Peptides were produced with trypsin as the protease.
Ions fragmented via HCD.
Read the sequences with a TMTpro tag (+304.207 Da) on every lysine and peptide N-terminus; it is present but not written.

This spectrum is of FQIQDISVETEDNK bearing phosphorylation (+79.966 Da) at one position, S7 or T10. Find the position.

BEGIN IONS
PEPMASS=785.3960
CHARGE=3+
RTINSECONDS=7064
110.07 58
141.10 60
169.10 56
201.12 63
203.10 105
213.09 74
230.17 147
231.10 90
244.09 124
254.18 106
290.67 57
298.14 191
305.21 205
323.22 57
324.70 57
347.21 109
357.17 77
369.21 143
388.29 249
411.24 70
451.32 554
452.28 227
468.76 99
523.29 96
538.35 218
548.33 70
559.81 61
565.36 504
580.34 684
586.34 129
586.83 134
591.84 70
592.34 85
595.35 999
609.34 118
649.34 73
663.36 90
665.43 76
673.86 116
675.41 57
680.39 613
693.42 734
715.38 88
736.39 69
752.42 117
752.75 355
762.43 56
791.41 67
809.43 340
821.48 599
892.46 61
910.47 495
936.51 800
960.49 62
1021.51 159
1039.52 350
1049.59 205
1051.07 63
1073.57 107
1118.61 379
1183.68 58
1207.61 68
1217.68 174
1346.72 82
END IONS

ion(s): y5 at 910.47 and y6 at 1039.52 | fits: S7 | does not fit: T10. S7 carries the modification: FQIQDIS[Phospho]VETEDNK.

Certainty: 0.99
Fragment ions:
- y1, 451.32
- y2, 565.36
- y3, 680.39
- y4, 809.43
- y5, 910.47
- y6, 1039.52
- b1, 452.28
- b2, 580.34
- b3, 693.42
- b4, 821.48
- b5, 936.51
- b6, 1049.59
- y2-NH3, 548.33
- y3-NH3, 663.36
- y4-H2O, 791.41
- y5-H2O, 892.46
- y6-H2O, 1021.51
- y8-H3PO4, 1207.61
- b3-H2O, 675.41
- b7-H3PO4, 1118.61
- b8-H3PO4, 1217.68
- b9-H3PO4, 1346.72
- a3, 665.43
- int(ET-CO), 203.10
- int(ET-H2O), 213.09
- int(ET), 231.10
- int(QD), 244.09
- int(IQD), 357.17
- intact tag, 305.21